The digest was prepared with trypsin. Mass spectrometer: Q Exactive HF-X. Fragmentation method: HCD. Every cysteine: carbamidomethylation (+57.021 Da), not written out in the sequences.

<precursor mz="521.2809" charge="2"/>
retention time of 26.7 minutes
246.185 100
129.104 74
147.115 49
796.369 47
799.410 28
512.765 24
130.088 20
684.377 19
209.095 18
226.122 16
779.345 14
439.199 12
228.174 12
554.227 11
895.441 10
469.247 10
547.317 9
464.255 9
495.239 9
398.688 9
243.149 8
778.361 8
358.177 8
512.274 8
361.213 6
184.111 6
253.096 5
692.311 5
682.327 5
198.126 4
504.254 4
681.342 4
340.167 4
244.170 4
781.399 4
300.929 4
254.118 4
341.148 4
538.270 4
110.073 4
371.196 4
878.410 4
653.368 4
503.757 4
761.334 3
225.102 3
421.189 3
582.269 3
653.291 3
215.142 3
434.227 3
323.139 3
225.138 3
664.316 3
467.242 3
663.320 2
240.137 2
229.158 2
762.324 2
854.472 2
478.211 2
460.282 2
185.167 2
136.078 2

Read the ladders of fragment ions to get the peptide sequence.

The neutral mass calculated from the precursor m/z 521.2809 and charge 2+ is 1040.547 Da.

Start at 19.018 (water plus a proton) and follow the y series from the C-terminus:
y1 147.115: +128.097 = K
y2 246.185: +99.070 = V
y3 361.213: +115.028 = D
y4 460.282: +99.069 = V
y5 547.317: +87.035 = S
y6 684.377: +137.060 = H
y7 799.410: +115.033 = D
From the end of the y ladder to the whole peptide (MH+): 242.14 = perhaps E + L/I, or K + N (order unknown)

With a proton (1.007) as the starting point, the b ladder from the N-terminus reads:
b2 243.149: +242.142 = perhaps E + L/I, or K + N (order unknown)
b3 358.177: +115.028 = D
b4 495.239: +137.062 = H
b5 582.269: +87.030 = S
b6 681.342: +99.073 = V
b7 796.369: +115.027 = D
b8 895.441: +99.072 = V
From: last b ion; to: whole peptide (MH+ - H2O); difference: 128.10 = K

That gives <gap 242.142>DHSVDVK; these steps do not settle the rest.

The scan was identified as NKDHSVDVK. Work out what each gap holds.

242.142: NK, 242.138 by calculation
The whole peptide comes to 1040.525 Da, against 1040.547 measured.

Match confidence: confident, 99%
Annotation: imm. H at 110.073, y1-H2O at 129.104, y1-NH3 at 130.088, y1 at 147.115, int(HS) at 225.102, b2-H2O at 225.138, b2-NH3 at 226.122, y2-H2O at 228.174, y2-NH3 at 229.158, b2 at 243.149, y2 at 246.185, int(DH) at 253.096, b3-H2O at 340.167, b3-NH3 at 341.148, b3 at 358.177, y3 at 361.213, b7^2 at 398.688, int(DHSV) at 439.199, y4 at 460.282, y8^2 at 464.255, a4 at 467.242, b4-NH3 at 478.211, b4 at 495.239, p-H2O^2 at 512.274, p-NH3^2 at 512.765, y5 at 547.317, b5 at 582.269, b6-NH3 at 664.316, b6 at 681.342, y6 at 684.377, b7-H2O at 778.361, b7-NH3 at 779.345, y7-H2O at 781.399, b7 at 796.369, y7 at 799.410, b8-NH3 at 878.410, b8 at 895.441